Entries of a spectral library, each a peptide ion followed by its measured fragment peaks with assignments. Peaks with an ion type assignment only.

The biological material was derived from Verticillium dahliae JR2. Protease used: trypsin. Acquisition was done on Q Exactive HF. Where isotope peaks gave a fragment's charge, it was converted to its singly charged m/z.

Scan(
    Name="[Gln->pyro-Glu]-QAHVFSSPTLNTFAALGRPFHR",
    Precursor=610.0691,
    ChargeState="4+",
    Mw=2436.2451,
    m_z=[1600.868,1499.827,1386.741,1369.719,1171.649,1024.582,953.543,938.439,920.426,882.510,752.395,741.906,740.337,722.326,684.873,653.305,636.850,635.295,574.280,566.272,556.301,538.277,419.204,391.209,320.134,228.136,216.098,199.107,185.129,181.097,175.119,171.113],
    int=[92,284,999,428,525,430,150,113,394,43,94,125,209,470,154,175,298,172,37,419,150,112,577,267,434,33,86,57,31,61,378,87],
    assignment=["y14","y13","y12","y12-NH3","y10","y9","y8","b9","b9-H2O","y7","y20+++","y13-NH3++","b7","b7-H2O","y12-H2O++","b6","y11++","b6-H2O","b11-H2O++","b5","y4","a5","b4","a4","b3","int LN","int NT","int PT","int AL","int PT-H2O","y1","int LG"]
)
Probability: 99%

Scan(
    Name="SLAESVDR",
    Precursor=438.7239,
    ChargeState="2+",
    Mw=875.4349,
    m_z=[676.326,605.288,587.280,476.248,288.119,273.118,272.160,201.124,201.087,175.119,173.129,173.092,112.088,102.055,88.040,86.097,84.045,72.081],
    int=[469,104,20,213,16,21,24,361,52,175,999,43,19,14,15,334,11,56],
    assignment=["y6","y5","y5-H2O","y4","int AES","y2-NH3","b3","b2","int AE","y1","a2","int AE-CO","immonium R-NH3","immonium E","immonium D","immonium L/I","immonium E-H2O","immonium V"]
)
Probability: 90%

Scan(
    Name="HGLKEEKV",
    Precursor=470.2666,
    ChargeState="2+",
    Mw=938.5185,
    m_z=[939.526,822.446,804.435,802.464,745.446,694.353,676.342,632.361,565.309,547.301,515.283,504.269,436.268,428.252,387.189,375.224,369.175,357.215,308.172,299.209,290.161,274.152,258.144,246.181,242.187,240.134,229.155,195.088,167.093,118.087,110.072,102.056,101.108,86.097,84.081,84.045,72.081],
    int=[848,599,112,166,35,288,23,37,56,203,16,14,46,76,22,56,17,38,110,20,83,17,21,199,20,224,42,332,53,36,999,21,20,37,193,22,118],
    assignment=["parent","b7","b7-H2O","y7","y6","b6","b6-H2O","y5","b5","b5-H2O","int KEEK","y4","b4","int GLKE","int KEE","y3","int KEE-H2O","y3-H2O","b3","int GLK","b3-H2O","b5-H2O++","int KE","y2","int LK","int KE-H2O","y2-NH3","b2","a2","y1","immonium H","immonium E","immonium K","immonium L/I","immonium K-NH3","immonium E-H2O","immonium V"]
)
Probability: 99%

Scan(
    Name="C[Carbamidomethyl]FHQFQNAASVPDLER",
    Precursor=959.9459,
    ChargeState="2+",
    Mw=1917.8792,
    m_z=[1918.889,1611.787,1594.763,1474.726,1457.702,1456.709,1346.669,1329.641,1290.559,1272.560,1199.598,1191.491,1173.483,1104.466,1071.542,1054.520,1033.424,1016.399,962.402,957.500,886.462,848.347,815.426,728.396,720.292,703.265,702.279,629.325,612.297,573.224,556.195,545.230,541.250,532.269,445.165,427.154,417.245,413.190,304.160,285.134,280.111,266.124,175.119],
    int=[561,285,105,447,207,34,927,20,45,169,387,66,65,138,433,34,139,38,65,272,366,130,282,146,229,39,22,999,117,505,69,66,47,19,746,169,586,79,59,50,122,306,239],
    assignment=["parent","y14","y14-NH3","y13","y13-NH3","y13-H2O","y12","y12-NH3","b11","b11-H2O","y11","b10","b10-H2O","b9","y10","y10-NH3","b8","b8-NH3","b7","y9","y8","b6","y7","y6","b5","b5-NH3","b5-H2O","y5","y5-NH3","b4","b4-NH3","a4","int HQFQ","y4","b3","b3-H2O","y3","int FHQ","y2","int FH","a2","int HQ","y1"]
)
Probability: 99%

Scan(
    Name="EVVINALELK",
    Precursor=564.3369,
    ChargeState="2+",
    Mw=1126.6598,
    m_z=[899.551,800.486,687.403,428.212,371.229,327.203,299.171,260.198,242.185,229.118,211.108,201.123,147.113,130.087,129.102,102.055,87.056,86.097,84.081,84.045],
    int=[153,235,361,74,157,100,77,195,86,272,93,472,574,424,476,221,92,999,418,190],
    assignment=["y8","y7","y6","int NALE","y3-H2O","int VIN","int INA","y2","y2-H2O","b2","b2-H2O","a2","y1","y1-NH3","y1-H2O","a1","immonium N","immonium L/I","immonium K-NH3","immonium E-H2O"]
)
Probability: 99%

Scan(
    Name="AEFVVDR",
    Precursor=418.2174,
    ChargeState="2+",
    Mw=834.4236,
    m_z=[635.352,488.283,389.214,372.185,348.156,290.147,273.120,247.145,219.150,201.087,175.119,173.092,158.093,120.081,102.055,72.082],
    int=[848,388,592,53,35,105,33,103,253,638,564,999,40,693,222,524],
    assignment=["y5","y4","y3","y3-NH3","b3","y2","y2-NH3","int FV","int FV-CO","b2","y1","a2","y1-NH3","immonium F","immonium E","immonium V"]
)
Probability: 99%